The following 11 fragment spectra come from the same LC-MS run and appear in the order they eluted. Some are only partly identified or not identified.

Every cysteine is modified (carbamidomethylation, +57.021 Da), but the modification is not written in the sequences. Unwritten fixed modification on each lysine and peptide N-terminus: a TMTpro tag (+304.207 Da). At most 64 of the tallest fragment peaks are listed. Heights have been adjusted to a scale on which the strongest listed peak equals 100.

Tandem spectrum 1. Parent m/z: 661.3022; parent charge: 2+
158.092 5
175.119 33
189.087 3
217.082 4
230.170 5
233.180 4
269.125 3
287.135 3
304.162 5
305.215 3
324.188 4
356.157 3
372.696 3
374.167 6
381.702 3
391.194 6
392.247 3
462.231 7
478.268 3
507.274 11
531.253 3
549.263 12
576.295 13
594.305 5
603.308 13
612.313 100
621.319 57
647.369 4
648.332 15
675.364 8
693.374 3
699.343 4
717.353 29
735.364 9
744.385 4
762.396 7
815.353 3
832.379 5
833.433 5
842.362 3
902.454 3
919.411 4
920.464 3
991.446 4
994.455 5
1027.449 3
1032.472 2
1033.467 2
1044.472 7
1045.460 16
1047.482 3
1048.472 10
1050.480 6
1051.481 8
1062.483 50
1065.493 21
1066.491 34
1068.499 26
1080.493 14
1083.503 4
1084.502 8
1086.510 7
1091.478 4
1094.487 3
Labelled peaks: y1 +R at 175.119, y2 +E at 304.162, y3 +S at 391.194, y4 +A at 462.231, y5 +S at 549.263, y6 +V at 648.332, b1 +S at 392.247, b2 +D at 507.274, y1-17 at 158.092, y2-17 at 287.135, y3-17 at 374.167, y5-18 at 531.253, y7-98 at 717.353, y8-98 at 832.379, b3-98 at 576.295, b4-98 at 675.364, b5-98 at 762.396, b5-18 at 842.362, b6-98 at 833.433, b7-98 at 920.464, p-98^2+ at 612.313, internal SE-28 at 189.087, internal SE at 217.082, cleaved tag at 305.215
Leading candidate: SDS[+79.9663]VSASER (strong)
Modified residues: phosphorylation on S3 | Matched intensity: 44% | Bond coverage: 8 of 8 | Precursor neutral mass: 1320.590 Da

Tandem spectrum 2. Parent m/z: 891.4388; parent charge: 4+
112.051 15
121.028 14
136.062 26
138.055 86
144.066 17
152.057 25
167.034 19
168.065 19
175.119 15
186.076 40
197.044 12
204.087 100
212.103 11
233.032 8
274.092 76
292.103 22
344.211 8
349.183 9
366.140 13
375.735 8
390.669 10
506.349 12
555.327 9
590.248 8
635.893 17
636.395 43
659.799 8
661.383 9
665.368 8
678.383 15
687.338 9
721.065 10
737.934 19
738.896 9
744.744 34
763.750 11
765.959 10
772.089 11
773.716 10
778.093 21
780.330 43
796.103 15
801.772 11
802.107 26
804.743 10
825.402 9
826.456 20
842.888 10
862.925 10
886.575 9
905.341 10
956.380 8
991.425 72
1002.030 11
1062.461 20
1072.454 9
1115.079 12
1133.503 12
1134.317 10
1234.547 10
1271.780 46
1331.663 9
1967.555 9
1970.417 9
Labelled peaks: y1 +R at 175.119, y3 +SS at 349.183, y7 at 780.330, y7^2+ at 390.669, y9 +PN at 991.425, y10 +A at 1062.461, y11 +A at 1133.503, y12 +T at 1234.547, b8-17^2+ at 765.959
Leading candidate: RRPASQKDS[+79.9663]GAASEQATAAPNPCSSSSR (very weak); alternatively RRPASQKDSGAAS[+79.9663]EQATAAPNPCSSSSR (very weak); alternatively RRPAS[+79.9663]QKDSGAASEQATAAPNPCSSSSR (very weak)
Precursor neutral mass: 3561.726 Da

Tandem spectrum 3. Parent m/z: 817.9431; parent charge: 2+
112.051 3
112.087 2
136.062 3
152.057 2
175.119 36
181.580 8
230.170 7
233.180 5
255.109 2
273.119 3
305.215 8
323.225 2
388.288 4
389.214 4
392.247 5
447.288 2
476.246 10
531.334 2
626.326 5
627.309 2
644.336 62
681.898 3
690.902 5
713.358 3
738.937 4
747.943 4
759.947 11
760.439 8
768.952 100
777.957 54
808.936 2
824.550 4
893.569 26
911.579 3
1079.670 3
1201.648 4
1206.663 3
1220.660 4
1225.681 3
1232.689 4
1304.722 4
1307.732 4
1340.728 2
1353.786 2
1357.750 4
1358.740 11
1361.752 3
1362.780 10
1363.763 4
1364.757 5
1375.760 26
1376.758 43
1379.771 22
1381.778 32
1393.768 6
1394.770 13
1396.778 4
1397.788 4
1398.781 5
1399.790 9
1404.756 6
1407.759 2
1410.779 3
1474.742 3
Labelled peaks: y1 +R at 175.119, y3 +VD at 389.214, y4 +S at 476.246, y6 +PA at 644.336, b1 +S at 392.247, b2 +K at 824.550, y2-17 at 273.119, y6-18 at 626.326, y6-17 at 627.309, y7-98 at 713.358, b3-98 at 893.569, b5-98^2+ at 531.334, b8-98 at 1362.780, b8-98^2+ at 681.898, p-98^2+ at 768.952, p-18^2+ at 808.936, immonium R-17 at 112.087, cleaved tag at 305.215
Leading candidate: SKS[+79.9663]PASVDR (very strong)
Modified residues: phosphorylation on S3 | Matched intensity: 44% | Bond coverage: 6 of 8 | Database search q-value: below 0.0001 | Precursor neutral mass: 1633.872 Da

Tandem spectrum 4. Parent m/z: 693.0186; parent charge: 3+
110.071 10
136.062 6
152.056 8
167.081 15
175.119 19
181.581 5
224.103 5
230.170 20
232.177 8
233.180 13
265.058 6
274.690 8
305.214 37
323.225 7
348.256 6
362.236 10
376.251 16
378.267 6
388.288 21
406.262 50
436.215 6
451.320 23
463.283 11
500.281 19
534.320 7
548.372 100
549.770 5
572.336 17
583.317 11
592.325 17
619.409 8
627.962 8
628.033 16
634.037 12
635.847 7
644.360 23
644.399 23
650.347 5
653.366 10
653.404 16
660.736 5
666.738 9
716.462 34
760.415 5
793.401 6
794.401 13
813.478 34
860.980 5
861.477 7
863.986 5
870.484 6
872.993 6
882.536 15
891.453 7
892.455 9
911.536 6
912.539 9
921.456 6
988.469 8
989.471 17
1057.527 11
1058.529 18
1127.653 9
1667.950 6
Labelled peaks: y1 +K at 451.320, y2 +P at 548.372, y2^2+ at 274.690, y3 +A at 619.409, y4 +P at 716.462, b1 +A at 376.251, b2 +S at 463.283, b3 +A at 534.320, b5 +PE at 760.415, y6-98 at 882.536, b7-98^2+ at 500.281, a1 at 348.256, cleaved tag at 305.214
Leading candidate: ASAPERT[+79.9663]PS[+79.9663]PAPK (very strong)
Modified residues: phosphorylation on T7 and phosphorylation on S9 | Matched intensity: 33% | Bond coverage: 8 of 12 | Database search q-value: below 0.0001 | Precursor neutral mass: 2076.034 Da

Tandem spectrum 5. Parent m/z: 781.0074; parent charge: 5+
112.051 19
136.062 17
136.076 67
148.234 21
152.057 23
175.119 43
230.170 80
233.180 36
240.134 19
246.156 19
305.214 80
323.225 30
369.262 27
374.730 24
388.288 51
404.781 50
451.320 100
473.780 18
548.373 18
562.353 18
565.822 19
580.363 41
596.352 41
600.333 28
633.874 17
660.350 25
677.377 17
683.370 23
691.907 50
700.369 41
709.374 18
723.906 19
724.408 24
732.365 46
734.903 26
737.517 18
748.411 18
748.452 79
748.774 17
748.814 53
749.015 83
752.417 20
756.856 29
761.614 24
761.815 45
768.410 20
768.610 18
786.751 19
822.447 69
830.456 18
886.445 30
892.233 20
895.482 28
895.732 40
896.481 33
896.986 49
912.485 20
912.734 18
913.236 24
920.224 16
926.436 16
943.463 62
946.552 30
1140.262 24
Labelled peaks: y1 +R at 175.119, y2 +A at 246.156, y6 at 660.350, y8 +PE at 886.445, y11^2+ +GAK at 723.906, b1 +K at 737.517, b1^2+ at 369.262, b2^2+ +A at 404.781, y6-64 at 596.352, y8-64 at 822.447, y11-64^2+ at 691.907, cleaved tag at 305.214, y11^2+ iso1 at 724.408
Leading candidate: KAPS[+79.9663]ASDSDSKADSDGAKPEPVAM[+15.9949]AR (very weak); alternatively KAPSAS[+79.9663]DSDSKADSDGAKPEPVAM[+15.9949]AR (very weak); alternatively KAPSASDS[+79.9663]DSKADSDGAKPEPVAM[+15.9949]AR (very weak); alternatively KAPSASDSDS[+79.9663]KADSDGAKPEPVAM[+15.9949]AR (very weak)
Precursor neutral mass: 3900.001 Da

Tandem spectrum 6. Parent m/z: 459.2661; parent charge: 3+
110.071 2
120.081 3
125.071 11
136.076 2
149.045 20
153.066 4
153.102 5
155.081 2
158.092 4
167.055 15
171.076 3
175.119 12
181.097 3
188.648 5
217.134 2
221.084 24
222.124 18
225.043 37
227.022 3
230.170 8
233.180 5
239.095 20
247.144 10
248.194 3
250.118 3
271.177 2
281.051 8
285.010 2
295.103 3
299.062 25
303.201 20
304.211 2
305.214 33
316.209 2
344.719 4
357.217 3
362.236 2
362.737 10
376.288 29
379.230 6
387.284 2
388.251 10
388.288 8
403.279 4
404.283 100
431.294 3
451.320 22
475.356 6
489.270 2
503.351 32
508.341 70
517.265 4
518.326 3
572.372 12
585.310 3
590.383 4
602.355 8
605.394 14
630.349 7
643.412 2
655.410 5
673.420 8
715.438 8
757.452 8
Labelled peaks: y1 +K at 451.320, y2 +G at 508.341, y3 +P at 605.394, y3^2+ at 303.201, b1 +V at 404.283, b2 +V at 503.351, b3 +S at 590.383, y4-98^2+ at 344.719, b3-18 at 572.372, b4-98 at 673.420, a1 at 376.288, a2 at 475.356, internal PG at 155.081, cleaved tag at 305.214
Leading candidate: VVST[+79.9663]PGK (strong)
Modified residues: phosphorylation on T4 | Matched intensity: 49% | Bond coverage: 6 of 6 | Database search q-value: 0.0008 | Precursor neutral mass: 1374.776 Da

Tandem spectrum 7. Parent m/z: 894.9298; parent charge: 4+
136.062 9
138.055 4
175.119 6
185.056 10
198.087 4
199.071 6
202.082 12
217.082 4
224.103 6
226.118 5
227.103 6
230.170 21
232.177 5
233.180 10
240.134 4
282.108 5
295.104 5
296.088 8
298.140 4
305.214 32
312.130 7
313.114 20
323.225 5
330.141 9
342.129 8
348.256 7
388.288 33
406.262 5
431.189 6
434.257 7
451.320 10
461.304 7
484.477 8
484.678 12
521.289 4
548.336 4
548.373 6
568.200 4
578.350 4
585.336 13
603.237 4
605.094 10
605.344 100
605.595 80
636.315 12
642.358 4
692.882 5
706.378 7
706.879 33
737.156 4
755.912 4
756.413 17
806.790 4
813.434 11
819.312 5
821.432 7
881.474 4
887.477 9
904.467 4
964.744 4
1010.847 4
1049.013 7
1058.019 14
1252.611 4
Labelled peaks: b1 +E at 434.257, b2 +S at 521.289, b3 +D at 636.315, b5^2+ +TK at 585.336, b6^2+ +N at 642.358, b7^2+ +E at 706.879, b8^2+ +V at 756.413, b9^2+ +N at 813.434, b14^2+ at 1058.019, b16^3+ +IK at 887.477, y2-98 at 202.082, y3-98 at 330.141, y4-98 at 431.189, y6-98 at 603.237, y8-98 at 819.312, b14-18^2+ at 1049.013, a1 at 406.262, cleaved tag at 305.214
Leading candidate: ESDTKNEVNGTSEDIKSEGDTQS[+79.9663]N (strong); alternatively ESDTKNEVNGTSEDIKSEGDT[+79.9663]QSN (very weak)
Modified residues: phosphorylation on S23 | Matched intensity: 29% | Bond coverage: 10 of 23 | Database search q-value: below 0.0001 | Precursor neutral mass: 3575.690 Da

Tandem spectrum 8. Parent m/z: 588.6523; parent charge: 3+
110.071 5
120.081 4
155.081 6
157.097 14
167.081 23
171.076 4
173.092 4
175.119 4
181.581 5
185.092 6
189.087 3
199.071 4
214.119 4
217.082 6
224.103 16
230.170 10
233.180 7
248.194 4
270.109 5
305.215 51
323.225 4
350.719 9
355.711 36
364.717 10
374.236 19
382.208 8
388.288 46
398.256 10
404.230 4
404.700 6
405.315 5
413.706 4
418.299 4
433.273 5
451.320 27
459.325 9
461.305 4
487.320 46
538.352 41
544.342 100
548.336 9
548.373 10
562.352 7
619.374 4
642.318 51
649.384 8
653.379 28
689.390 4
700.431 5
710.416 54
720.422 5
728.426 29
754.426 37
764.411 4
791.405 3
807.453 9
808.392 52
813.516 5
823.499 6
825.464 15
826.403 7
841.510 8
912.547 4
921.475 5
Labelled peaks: y2 +KS at 538.352, y3 +D at 653.379, y4 +T at 754.426, y5 +A at 825.464, b3 +S[+79.9663]LG at 642.318, b5 +PS at 826.403, y5-18 at 807.453, y5-18^2+ at 404.230, b2-98 at 487.320, b3-98 at 544.342, b5-98 at 728.426, b5-18 at 808.392, b6-98 at 841.510, b6-18 at 921.475, b7-98 at 912.547, internal GP at 155.081, internal PS-28 at 157.097, internal PS-18 at 167.081, internal AT at 173.092, internal PS at 185.092, internal TD-28 at 189.087, internal TD-18 at 199.071, internal TD at 217.082, internal DK at 548.336, internal TDK at 649.384, internal ATDK at 720.422, cleaved tag at 305.215
Leading candidate: S[+79.9663]LGPSLATDKS (very strong)
Modified residues: phosphorylation on S1 | Matched intensity: 61% | Bond coverage: 6 of 10 | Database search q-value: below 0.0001 | Precursor neutral mass: 1762.935 Da

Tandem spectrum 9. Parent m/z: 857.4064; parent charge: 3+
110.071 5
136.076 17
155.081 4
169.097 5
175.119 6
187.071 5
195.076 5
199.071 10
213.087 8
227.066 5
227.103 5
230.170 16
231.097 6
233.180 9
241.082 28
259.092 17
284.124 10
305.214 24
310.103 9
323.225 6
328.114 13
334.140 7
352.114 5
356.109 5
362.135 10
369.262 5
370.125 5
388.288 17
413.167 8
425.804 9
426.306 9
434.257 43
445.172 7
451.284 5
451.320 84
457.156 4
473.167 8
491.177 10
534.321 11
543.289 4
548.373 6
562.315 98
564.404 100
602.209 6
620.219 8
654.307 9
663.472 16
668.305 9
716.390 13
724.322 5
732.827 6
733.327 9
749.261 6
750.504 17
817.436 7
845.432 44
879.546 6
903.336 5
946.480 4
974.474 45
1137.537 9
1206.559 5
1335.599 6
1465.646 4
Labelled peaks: y1 +K at 451.320, y2 +L at 564.404, y3 +V at 663.472, y4 +S at 750.504, y5 +E at 879.546, b1 +E at 434.257, b2 +Q at 562.315, b4 +PG at 716.390, b5 +E at 845.432, b6 +E at 974.474, b7 +Y at 1137.537, b8-98 at 1206.559, b9-98 at 1335.599, a2 at 534.321, a5 at 817.436, a6 at 946.480, internal PG at 155.081, internal GE at 187.071, internal EE-28 at 231.097, internal EE-18 at 241.082, internal EE at 259.092, internal PGE at 284.124, internal PGEE at 413.167, immonium Y at 136.076, cleaved tag at 305.214
Leading candidate: EQPGEEYS[+79.9663]EEEESVLK (very strong)
Modified residues: phosphorylation on S8 | Matched intensity: 69% | Bond coverage: 11 of 15 | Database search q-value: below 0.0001 | Precursor neutral mass: 2569.197 Da

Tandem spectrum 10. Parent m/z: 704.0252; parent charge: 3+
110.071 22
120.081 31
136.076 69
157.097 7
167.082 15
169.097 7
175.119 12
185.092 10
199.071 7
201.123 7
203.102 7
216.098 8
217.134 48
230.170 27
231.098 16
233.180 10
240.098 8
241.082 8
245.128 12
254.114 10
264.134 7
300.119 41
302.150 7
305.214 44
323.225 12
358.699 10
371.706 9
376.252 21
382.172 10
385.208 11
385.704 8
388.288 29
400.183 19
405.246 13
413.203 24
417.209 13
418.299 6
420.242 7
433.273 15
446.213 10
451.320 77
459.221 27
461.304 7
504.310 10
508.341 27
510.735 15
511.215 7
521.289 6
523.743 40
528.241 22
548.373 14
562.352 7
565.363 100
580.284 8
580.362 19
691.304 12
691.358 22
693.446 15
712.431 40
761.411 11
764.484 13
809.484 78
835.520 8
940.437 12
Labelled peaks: y1 +K at 451.320, y2 +E at 580.362, y3 +L at 693.446, y4 +A at 764.484, y5 +A at 835.520, b1 +D at 420.242, b2 +T at 521.289, y2-18 at 562.352, b4-98 at 691.358, cleaved tag at 305.214
Leading candidate: DTTS[+79.9663]PM[+15.9949]ELAALEK (moderate); alternatively DTT[+79.9663]SPM[+15.9949]ELAALEK (very weak)
Precursor neutral mass: 2109.054 Da

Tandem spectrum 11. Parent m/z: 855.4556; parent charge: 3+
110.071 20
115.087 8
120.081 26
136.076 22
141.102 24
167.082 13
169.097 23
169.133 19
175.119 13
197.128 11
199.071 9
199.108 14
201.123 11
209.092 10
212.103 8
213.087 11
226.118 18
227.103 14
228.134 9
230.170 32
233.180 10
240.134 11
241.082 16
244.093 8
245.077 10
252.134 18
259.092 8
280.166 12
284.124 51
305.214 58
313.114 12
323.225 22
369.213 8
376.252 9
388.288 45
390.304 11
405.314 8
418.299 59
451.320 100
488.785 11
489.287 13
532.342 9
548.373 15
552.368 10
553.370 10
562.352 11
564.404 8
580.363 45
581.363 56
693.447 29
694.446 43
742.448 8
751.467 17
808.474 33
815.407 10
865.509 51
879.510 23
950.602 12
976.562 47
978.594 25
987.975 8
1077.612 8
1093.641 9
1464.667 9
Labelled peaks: y1 +K at 451.320, y2 +E at 580.363, y3 +L at 693.447, y4 +D at 808.474, y5 +A at 879.510, y6 +P at 976.562, y6^2+ at 488.785, y7 +T at 1077.612, b1 +L at 418.299, b2 +Y at 581.363, b3 +I at 694.446, b4 +G at 751.467, b5 +N at 865.509, b6 +L at 978.594, y2-18 at 562.352, a1 at 390.304, a2 at 553.370, a6 at 950.602, internal PA-28 at 141.102, internal PA at 169.097, internal TP at 199.108, internal VT at 201.123, internal NL at 228.134, internal NE at 244.093, internal PAD at 284.124, internal VTPA at 369.213, immonium Y at 136.076, cleaved tag at 305.214, y6^2+ iso1 at 489.287
Leading candidate: LYIGNLNES[+79.9663]VTPADLEK (strong)
Modified residues: phosphorylation on S9 | Matched intensity: 63% | Bond coverage: 13 of 16 | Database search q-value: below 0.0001 | Precursor neutral mass: 2563.345 Da

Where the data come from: Sample: Homo sapiens. Conditions of this sample: material: cortical organoids. Peptides were produced with trypsin as the protease. Fragment spectra were generated by HCD and measured on Orbitrap Fusion Lumos.